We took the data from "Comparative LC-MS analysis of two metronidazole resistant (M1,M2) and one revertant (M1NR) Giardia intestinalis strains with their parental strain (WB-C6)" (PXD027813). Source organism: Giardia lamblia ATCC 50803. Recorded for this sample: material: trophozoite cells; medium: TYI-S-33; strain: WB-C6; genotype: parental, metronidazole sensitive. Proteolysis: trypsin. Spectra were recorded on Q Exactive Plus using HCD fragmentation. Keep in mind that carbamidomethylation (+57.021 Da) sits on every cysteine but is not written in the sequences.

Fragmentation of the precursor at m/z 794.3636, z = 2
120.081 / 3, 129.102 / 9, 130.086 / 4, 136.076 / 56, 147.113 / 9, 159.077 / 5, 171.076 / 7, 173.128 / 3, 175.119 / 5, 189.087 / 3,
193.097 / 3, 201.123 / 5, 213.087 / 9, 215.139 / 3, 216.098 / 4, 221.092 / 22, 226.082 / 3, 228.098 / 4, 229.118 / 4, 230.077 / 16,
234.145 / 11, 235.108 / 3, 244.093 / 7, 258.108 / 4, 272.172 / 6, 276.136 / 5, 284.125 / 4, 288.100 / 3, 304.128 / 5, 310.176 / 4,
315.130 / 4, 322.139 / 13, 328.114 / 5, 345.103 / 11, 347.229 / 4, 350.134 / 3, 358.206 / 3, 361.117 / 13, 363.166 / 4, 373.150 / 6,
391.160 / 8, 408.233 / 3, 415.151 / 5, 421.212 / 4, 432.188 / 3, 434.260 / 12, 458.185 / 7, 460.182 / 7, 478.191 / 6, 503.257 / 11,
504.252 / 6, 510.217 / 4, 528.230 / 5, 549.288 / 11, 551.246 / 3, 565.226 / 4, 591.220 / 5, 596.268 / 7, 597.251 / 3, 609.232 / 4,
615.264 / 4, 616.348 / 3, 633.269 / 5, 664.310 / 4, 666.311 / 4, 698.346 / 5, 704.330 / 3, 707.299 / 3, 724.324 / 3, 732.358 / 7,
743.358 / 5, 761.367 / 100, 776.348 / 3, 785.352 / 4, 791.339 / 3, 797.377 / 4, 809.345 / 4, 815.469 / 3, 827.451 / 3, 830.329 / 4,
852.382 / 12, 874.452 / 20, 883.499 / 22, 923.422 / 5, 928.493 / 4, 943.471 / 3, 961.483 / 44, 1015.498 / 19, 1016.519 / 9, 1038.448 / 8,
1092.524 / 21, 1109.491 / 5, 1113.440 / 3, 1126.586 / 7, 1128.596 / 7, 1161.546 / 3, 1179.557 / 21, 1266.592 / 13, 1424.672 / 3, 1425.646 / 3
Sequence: YGTSSMSLPDDSLSK [very strong]
Elemental formula: C66H106N16O27S; Monoisotopic mass: 1586.7134 Da; Precursor mass error: -0.5 ppm; Intensity explained: 57%; Bond coverage: 13 of 14
Fragment annotation:
129.102: y1-H2O
130.086: y1-NH3
136.076: imm Y
147.113: y1
159.077: int GT
171.076: int TS-H2O
173.128: int SL-CO
189.087: int TS
193.097: a2
201.123: int SL
213.087: int PD
221.092: b2
234.145: y2
304.128: b3-H2O
322.139: b3
328.114: int PDD
347.229: y3
391.160: b4-H2O
434.260: y4
478.191: b5-H2O
528.230: int PDDSL
549.288: y5
609.232: b6-H2O
615.264: int PDDSLS
664.310: y6
743.358: y7-H2O
761.367: y7
785.352: p-H2O(2+)
809.345: b8-H2O
874.452: y8
943.471: y9-H2O
961.483: y9
1092.524: y10
1161.546: y11-H2O
1179.557: y11
1266.592: y12
Probably mixed in: NDMVNEPGLLPSSGR (2+, m/z 793.39): y1 175.119, b2 230.077, b3 361.117, b4 460.182, y5 503.257, y9 883.499, y11 1126.586